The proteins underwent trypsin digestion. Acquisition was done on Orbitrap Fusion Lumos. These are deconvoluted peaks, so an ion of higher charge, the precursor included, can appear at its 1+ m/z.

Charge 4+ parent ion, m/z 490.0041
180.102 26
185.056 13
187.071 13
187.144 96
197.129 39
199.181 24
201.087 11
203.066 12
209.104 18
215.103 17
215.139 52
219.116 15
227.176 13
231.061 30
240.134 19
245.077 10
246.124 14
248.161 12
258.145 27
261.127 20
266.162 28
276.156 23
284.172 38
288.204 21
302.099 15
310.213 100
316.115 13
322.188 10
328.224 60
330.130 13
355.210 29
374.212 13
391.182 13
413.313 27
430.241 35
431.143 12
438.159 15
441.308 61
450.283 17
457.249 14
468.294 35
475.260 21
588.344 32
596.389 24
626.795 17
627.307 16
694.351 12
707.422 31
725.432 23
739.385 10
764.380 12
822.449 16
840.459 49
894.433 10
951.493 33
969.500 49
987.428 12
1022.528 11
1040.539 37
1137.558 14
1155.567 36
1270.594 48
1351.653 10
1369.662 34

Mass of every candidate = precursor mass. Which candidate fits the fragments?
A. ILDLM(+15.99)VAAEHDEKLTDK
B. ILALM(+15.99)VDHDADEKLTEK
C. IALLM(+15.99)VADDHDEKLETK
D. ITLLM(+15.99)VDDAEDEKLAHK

D, ITLLM(+15.99)VDDAEDEKLAHK.

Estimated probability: 0.99
Annotation:
187.071 → internal DA
187.144 → a2
197.129 → b2-H2O
199.181 → internal LL-CO
201.087 → internal AE
203.066 → internal DD-CO
209.104 → internal AH
215.103 → internal VD
215.139 → b2
227.176 → internal LL
231.061 → internal DD
240.134 → internal EK-H2O
245.077 → internal ED
258.145 → internal EK
261.127 → internal LM(+15.99)
266.162 → y2-H2O
284.172 → y2
302.099 → internal DDA
310.213 → b3-H2O
316.115 → internal DAE
322.188 → internal LAH
328.224 → b3
330.130 → internal VDD
355.210 → y3
374.212 → internal LLM(+15.99)
413.313 → a4
431.143 → internal DDAE
441.308 → b4
450.283 → y4-H2O
468.294 → y4
475.260 → internal TLLM(+15.99)
588.344 → b5
596.389 → y5
626.795 → y11-H2O²⁺
707.422 → y6-H2O
725.432 → y6
822.449 → y7-H2O
840.459 → y7
951.493 → y8-H2O
969.500 → y8
1022.528 → y9-H2O
1040.539 → y9
1137.558 → y10-H2O
1155.567 → y10
1270.594 → y11
1351.653 → y12-H2O
1369.662 → y12